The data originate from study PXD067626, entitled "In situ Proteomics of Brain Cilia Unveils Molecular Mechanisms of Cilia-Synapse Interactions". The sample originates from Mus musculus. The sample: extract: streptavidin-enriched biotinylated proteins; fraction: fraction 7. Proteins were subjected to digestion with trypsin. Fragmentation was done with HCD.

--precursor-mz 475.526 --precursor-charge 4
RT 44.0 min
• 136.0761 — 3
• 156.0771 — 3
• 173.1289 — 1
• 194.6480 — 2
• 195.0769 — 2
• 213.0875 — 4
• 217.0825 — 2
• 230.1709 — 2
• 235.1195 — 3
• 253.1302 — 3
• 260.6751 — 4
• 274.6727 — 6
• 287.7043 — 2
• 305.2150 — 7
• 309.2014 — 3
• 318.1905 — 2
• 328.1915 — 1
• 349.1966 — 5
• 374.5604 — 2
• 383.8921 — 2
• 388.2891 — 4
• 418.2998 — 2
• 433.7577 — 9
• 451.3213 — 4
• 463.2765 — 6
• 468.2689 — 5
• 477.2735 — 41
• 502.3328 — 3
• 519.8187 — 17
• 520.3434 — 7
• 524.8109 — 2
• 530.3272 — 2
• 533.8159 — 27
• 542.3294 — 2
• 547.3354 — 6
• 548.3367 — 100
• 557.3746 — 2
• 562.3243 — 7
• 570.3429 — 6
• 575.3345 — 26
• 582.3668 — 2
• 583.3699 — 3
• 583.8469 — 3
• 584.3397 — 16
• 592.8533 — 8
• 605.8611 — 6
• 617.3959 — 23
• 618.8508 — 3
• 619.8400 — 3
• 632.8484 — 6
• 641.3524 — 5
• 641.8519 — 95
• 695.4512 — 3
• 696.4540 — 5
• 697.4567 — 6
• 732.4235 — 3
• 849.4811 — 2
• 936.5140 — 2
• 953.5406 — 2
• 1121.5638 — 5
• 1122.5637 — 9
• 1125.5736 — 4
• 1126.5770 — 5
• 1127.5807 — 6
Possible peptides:
1. [TMTpro]-IRYESLTDPS[Dehydrated]K[TMTpro] (90%)
Share of listed intensity explained: 54%
Backbone bonds with an ion: 9 of 10
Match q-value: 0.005
Observed mass: 1898.075 Da
Ion assignments:
  136.0761 Y immonium
  213.0875 internal DP
  217.0825 internal ES
  260.6751 y2^2
  287.7043 b2^2
  305.2150 whole tag
  309.2014 y3^2
  418.2998 b1
  433.7577 b4^2
  451.3213 y1
  468.2689 b5-H2O^2
  477.2735 b5^2
  502.3328 y2-H2O
  520.3434 y2
  524.8109 b6-H2O^2
  533.8159 b6^2
  557.3746 b2-NH3
  575.3345 b7-H2O^2
  584.3397 b7^2
  617.3959 y3
  632.8484 b8-H2O^2
  641.8519 b8^2
  732.4235 y4
  849.4811 b4-NH3
  936.5140 b5-NH3
  953.5406 b5